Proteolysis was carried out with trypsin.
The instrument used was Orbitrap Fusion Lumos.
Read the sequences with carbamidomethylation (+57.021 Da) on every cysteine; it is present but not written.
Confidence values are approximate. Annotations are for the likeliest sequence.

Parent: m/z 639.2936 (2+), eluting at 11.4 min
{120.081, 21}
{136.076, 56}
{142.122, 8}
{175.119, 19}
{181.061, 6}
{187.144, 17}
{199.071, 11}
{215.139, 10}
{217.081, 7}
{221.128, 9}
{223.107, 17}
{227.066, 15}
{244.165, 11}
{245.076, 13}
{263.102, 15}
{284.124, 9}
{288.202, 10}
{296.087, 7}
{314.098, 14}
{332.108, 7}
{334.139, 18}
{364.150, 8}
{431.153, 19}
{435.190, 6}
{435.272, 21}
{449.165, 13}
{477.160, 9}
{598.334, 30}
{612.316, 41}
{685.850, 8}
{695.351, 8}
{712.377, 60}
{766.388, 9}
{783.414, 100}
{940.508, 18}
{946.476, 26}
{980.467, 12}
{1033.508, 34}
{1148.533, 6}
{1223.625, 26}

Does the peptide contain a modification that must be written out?
The answer is no.

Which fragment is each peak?
imm(F)	120.081
imm(Y)	136.076
y1	175.119
a2	217.081
b2-18	227.066
b2	245.076
y2	288.202
b3-18	314.098
b3	332.108
y3	435.272
b4-18	477.160
y4	598.334
y5-17	695.351
y5	712.377
y6-17	766.388
y6	783.414
y7	946.476
y8	1033.508
y9	1148.533

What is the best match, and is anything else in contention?
EDSYANYFIR
ID confidence: 99%